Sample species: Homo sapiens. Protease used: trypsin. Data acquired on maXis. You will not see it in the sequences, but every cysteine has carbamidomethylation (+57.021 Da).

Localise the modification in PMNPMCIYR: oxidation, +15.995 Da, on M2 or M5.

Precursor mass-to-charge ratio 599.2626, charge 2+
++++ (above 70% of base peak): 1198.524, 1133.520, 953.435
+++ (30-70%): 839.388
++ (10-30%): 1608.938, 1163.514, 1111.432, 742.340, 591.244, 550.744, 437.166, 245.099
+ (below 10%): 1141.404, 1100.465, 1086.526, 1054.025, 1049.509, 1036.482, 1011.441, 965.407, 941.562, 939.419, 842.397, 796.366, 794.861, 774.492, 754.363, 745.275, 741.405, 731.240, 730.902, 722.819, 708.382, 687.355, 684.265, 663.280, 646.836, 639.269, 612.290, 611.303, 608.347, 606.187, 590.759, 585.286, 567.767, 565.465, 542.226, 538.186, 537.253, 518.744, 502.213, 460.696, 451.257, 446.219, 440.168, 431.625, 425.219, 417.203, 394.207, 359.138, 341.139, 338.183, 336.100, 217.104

The fragment evidence, y(5) at 742.340, y(6) at 839.388 and y(7) at 953.435, agrees with M2 but not with M5. So it is M2: PM[Oxidation]NPMCIYR.

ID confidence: 98%
Interpreted peaks:
338.18  y(2)
611.30  y(4)
742.34  y(5)
839.39  y(6)
953.44  y(7)
1100.47  y(8)
550.74  y(8)++
245.10  b(2)
359.14  b(3)
542.23  y(8)-NH3++
217.10  a(2)
590.76  parent-NH3++
502.21  internal-PMCI